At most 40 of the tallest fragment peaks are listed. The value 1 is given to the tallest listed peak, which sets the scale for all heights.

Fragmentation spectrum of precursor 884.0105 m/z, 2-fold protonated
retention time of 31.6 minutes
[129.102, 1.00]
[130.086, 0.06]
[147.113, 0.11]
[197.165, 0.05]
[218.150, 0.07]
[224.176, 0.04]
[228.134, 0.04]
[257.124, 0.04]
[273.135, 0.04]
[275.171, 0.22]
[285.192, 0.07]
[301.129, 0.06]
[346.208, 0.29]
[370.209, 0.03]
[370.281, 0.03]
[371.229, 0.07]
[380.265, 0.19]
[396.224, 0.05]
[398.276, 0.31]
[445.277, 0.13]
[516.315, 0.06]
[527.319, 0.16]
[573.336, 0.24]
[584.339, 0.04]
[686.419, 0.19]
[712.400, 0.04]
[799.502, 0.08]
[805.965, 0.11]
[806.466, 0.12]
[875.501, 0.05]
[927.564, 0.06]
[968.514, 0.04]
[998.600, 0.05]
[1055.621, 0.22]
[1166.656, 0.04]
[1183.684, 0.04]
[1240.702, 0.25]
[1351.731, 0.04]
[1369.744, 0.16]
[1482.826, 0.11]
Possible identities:
#1 GVKLEGQGAQILGAVAGAK [0.99]
Modified residues: none
Theoretical neutral mass: 1766.0050 Da
Bonds covered: 17 of 18
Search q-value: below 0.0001
Protein match: Fructose-bisphosphate aldolase (fbaA, B6EMW3)
Position in protein: 73-91
Order taken from the database: G1-V2
Annotation:
mz,ion
129.102,a2
398.276,b4
346.208,y4
1240.702,y14
573.336,y7
1055.621,y12
275.171,y3
686.419,y8
380.265,b4-H2O
1369.744,y15
527.319,b5
445.277,y5
806.466,y17 2+ isotope
805.965,y17 2+
1482.826,y16
147.113,y1
799.502,y9
285.192,b3
218.150,y2
371.229,internal-KLE
927.564,y10
130.086,y1-NH3
516.315,y6
998.600,y11
875.501,prec-NH3 2+
712.400,b7
257.124,internal-QGA
1166.656,y13-NH3
968.514,b10
584.339,b6
228.134,internal-GAV
1351.731,y15-H2O
1183.684,y13
370.281,a4
370.209,internal-GAQI

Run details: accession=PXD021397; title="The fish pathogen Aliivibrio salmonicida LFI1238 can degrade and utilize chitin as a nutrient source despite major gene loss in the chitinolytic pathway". This sample is of Aliivibrio salmonicida LFI1238 origin. Experimental condition: strain: LFI1238; medium: minimal medium with 1% beta-chitin as sole carbon source; time: mid-exponential phase. The protein sample was treated with trypsin for digestion. How were the spectra acquired? On Q Exactive, using HCD.